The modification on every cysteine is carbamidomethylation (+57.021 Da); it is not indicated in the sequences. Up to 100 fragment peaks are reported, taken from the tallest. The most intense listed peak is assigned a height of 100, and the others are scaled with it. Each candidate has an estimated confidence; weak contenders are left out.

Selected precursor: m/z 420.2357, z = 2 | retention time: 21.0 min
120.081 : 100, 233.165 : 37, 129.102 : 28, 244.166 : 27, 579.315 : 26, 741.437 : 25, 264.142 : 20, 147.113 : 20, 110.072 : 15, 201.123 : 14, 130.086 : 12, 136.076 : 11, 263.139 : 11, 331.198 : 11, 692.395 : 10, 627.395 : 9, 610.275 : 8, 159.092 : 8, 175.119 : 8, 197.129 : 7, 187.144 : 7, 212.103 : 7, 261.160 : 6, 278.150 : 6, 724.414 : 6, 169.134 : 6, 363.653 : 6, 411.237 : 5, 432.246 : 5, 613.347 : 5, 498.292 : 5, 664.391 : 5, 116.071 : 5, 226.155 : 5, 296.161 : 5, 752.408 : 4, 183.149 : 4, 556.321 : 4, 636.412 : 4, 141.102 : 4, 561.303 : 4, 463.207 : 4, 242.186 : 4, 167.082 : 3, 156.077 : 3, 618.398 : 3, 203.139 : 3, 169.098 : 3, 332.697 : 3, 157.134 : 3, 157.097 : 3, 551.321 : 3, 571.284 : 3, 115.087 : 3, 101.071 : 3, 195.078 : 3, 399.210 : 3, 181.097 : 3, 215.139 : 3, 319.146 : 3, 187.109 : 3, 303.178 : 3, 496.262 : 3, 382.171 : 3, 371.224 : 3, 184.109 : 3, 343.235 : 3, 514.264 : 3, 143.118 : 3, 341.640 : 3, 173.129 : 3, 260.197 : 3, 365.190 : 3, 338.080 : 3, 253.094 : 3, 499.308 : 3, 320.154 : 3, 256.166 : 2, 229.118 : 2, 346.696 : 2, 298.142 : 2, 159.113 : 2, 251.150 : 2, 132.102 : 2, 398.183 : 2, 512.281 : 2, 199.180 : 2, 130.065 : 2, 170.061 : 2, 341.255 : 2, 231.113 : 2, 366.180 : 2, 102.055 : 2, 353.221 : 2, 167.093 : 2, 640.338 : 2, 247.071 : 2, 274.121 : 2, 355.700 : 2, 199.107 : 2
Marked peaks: 120.081 [F immonium]; 129.102 [y1-H2O]; 130.086 [y1-NH3]; 147.113 [y1]; 226.155 [y2-H2O]; 233.165 [a2]; 244.166 [y2]; 261.160 [b2]; 331.198 [y3]; 432.246 [y4]; 561.303 [y5-H2O]; 579.315 [y5]; 692.395 [y6]
Top hit: FLFTSPK, very strong
Elemental formula: C42H62N8O10
Monoisotopic mass: 838.4589 Da
Explained intensity: 43%
Protein match: E3 ubiquitin-protein ligase TOM1 (TOM1, Q03280)
Location: 693-699
Taxon: Saccharomyces cerevisiae
Precursor neutral mass: 838.457 Da
Peptide ends: one end was not made by the enzyme

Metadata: organism=Saccharomyces cerevisiae. The proteins underwent trypsin digestion. MS/MS on Q Exactive HF, fragmentation by HCD.